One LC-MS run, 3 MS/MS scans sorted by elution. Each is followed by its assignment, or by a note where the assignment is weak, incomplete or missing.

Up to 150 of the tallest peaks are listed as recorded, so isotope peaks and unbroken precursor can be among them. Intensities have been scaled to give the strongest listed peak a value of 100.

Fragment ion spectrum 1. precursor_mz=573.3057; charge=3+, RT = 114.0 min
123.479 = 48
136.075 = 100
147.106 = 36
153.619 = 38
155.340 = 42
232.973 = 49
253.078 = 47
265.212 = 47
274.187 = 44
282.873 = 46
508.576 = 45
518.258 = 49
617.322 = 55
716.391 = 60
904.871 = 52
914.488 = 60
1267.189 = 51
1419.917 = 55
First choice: ALYVDLEPTVVDEVR
Posterior probability: 0.90
Alternative assignments: nothing close
Theoretical neutral mass: 1716.8934 Da
Taxon: Sparus aurata
Assigned peaks: 274.187 [y2+], 518.258 [y4+], 617.322 [y5+], 716.391 [y6+], 914.488 [y8+], 136.075 [immonium Y]

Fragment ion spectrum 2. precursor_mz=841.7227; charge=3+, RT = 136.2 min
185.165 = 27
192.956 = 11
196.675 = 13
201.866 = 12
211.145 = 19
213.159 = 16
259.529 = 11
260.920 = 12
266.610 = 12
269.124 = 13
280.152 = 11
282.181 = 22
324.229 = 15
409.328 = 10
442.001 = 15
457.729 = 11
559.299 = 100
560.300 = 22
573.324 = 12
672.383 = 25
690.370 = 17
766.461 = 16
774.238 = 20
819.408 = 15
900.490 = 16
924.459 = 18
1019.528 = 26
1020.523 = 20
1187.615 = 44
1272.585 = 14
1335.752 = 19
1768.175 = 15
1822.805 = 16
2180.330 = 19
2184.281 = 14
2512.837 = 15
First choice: IVSIGYNSMPNGC(+57.02)DDDLLPWTR
Posterior probability: 0.60
Alternative assignments: nothing close
Assigned peaks: 559.299 [y4+], 280.152 [y4++], 672.383 [y5+], 900.490 [y7+], 213.159 [b2+], 1272.585 [y10-H2O+], 282.181 [b3-H2O+], 185.165 [a2+], 269.124 [internal PNG], 324.229 [internal LLP], 560.300 [y4+ isotope]
Probable co-eluting peptide: KLVPLLLEDGGEAPASLETALEEK (3+), giving 690.370 [y6+], 819.408 [y7+], 1019.528 [y9+], 1187.615 [y11+], 1335.752 [b13+]

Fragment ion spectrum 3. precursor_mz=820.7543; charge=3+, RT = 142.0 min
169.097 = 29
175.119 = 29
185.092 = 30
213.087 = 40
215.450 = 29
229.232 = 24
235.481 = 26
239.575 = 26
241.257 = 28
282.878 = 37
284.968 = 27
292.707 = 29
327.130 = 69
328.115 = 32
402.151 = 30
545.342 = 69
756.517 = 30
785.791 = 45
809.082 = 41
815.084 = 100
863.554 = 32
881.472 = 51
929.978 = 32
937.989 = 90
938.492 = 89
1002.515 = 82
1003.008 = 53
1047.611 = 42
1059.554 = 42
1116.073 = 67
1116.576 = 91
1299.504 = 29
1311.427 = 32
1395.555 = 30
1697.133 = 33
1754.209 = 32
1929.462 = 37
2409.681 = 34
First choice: QTNLENLEQAFGVAERDLGVTR
Posterior probability: 0.60
Alternative assignments: nothing close
Assigned peaks: 175.119 [y1+], 545.342 [y5+], 937.989 [y17++], 1002.515 [y18++], 1116.073 [y20++], 213.087 [b2-NH3+], 327.130 [b3-NH3+], 815.084 [precursor-NH3+++], 938.492 [y17++ isotope], 1003.008 [y18++ isotope], 1116.576 [y20++ isotope]

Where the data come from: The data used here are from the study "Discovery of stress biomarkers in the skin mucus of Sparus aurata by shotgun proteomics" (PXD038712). The sample was obtained from Sparus aurata. Sample conditions: material: skin mucus; treatment: hypoxia. Digestion of the proteins employed trypsin. Acquired on Q Exactive.